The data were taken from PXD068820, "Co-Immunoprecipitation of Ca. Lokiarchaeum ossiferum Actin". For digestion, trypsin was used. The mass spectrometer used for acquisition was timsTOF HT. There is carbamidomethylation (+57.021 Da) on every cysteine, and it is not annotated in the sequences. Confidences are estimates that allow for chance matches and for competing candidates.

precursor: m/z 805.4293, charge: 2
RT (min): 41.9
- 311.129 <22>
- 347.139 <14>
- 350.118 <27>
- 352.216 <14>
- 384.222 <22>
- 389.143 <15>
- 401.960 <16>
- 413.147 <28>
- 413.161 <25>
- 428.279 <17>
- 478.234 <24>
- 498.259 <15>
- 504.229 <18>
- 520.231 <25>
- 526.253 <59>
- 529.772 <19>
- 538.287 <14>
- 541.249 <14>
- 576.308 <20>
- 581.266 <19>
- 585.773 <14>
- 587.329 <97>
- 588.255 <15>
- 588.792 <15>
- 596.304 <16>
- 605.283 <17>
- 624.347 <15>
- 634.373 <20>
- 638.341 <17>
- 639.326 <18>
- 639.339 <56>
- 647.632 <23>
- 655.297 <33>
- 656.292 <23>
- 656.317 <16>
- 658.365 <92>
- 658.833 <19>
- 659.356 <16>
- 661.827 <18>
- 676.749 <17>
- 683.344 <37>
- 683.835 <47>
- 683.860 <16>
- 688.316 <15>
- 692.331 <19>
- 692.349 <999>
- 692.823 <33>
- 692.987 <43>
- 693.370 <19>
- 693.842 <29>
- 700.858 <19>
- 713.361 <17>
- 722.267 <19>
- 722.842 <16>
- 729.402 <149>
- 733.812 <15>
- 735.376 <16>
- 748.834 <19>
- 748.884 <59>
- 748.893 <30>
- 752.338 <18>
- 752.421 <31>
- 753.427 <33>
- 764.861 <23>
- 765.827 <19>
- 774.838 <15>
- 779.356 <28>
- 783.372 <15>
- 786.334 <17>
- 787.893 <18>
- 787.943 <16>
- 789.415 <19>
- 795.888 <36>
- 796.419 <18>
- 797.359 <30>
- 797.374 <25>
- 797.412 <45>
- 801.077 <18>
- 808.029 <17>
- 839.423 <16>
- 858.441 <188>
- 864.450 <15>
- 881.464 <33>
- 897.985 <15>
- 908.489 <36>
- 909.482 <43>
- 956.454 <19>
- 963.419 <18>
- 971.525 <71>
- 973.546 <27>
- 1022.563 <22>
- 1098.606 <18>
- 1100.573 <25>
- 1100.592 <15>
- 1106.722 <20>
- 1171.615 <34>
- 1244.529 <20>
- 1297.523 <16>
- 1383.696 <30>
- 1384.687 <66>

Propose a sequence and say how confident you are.
ILPDAELEAANQGIR
Chance of being right: 99%

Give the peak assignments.
587.329: y5+
658.365: y6+
729.402: y7+
858.441: y8+
971.525: y9+
1100.573: y10+
1171.615: y11+
1383.696: y13+
692.349: y13++
748.893: y14++
639.339: b6+
752.421: b7+
881.464: b8+
683.344: y13-H2O++
683.835: y13-NH3++
796.419: parent-H2O++
526.253: internal PDAEL
655.297: internal PDAELE

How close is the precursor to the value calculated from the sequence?
Taking 805.4308 as the calculated m/z, the error equals -1.9 ppm.

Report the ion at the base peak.
That's y13++ at m/z 692.349, in other words the last 13 residues (PDAELEAANQGIR), charge 2+.

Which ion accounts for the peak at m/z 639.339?
m/z: 639.339 | Ion: b6+ | Description: the first 6 residues (ILPDAE), charge 1+